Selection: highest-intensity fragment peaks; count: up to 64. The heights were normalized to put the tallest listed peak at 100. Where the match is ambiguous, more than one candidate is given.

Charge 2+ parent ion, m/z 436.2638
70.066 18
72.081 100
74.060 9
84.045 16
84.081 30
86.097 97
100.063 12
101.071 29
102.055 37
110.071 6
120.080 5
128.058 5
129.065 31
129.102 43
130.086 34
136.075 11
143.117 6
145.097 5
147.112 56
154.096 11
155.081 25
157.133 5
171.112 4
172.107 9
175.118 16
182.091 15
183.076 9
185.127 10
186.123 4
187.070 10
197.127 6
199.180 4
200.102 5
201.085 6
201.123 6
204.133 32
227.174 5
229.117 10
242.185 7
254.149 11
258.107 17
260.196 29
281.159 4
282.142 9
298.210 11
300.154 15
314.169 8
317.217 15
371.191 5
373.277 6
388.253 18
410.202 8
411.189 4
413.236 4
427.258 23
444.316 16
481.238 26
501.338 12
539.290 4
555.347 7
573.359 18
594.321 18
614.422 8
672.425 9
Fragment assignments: y1 = 147.11, y2 = 204.13, y3 = 317.22, y4 = 388.25, y5 = 501.34, y6 = 614.42, b2 = 129.07, b3 = 258.11, b4 = 371.19, y1-H2O = 129.10, y1-NH3 = 130.09, y2-H2O = 186.12, a2 = 101.07, p-H2O(2+) = 427.26, int. GEI-H2O = 282.14, int. IIA = 298.21, int. GEI = 300.15, int. GEII = 413.24, Imm-E-H2O = 84.05, Imm-K-NH3 = 84.08, Imm-L/I = 86.10, Imm-E = 102.06
Assignment: AGEIIAIGK
Match confidence: confident, 99%
Also possible: none close
Elemental formula: C39H70N10O12 | Monoisotopic mass: 870.5175 Da | Share of listed intensity explained: 52% | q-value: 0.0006 | Protein: Elongation factor G (fusA, A0A0K2GC98) | Residues: 371-379 | Order not shown by the fragments: A1-G2
Apparently also in the isolation window: QAVEALLK, 2+, precursor 436.27. Ions: b2 = 200.10, y2 = 260.20, y3 = 373.28, y4 = 444.32, y5 = 573.36, y6 = 672.43

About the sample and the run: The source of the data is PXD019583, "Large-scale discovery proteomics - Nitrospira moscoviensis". Taxonomy: Nitrospira moscoviensis. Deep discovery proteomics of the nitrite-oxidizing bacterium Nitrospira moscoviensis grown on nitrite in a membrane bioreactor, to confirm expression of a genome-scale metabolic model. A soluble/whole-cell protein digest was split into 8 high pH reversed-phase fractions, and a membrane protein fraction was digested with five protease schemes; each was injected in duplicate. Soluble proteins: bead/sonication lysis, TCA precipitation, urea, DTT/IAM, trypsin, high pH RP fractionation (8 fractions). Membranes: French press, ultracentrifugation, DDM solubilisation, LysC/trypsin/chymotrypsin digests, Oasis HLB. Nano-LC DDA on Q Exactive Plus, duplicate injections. Sample conditions: run type: fraction series; strain: M-1; genome: NZ_CP011801.1; material: cells; medium: NOB mineral salts medium with nitrite; setting: membrane bioreactor, steady state; extract: soluble protein fraction, high pH reversed-phase fractionated; fraction: high pH fraction 3. The digest was prepared with trypsin.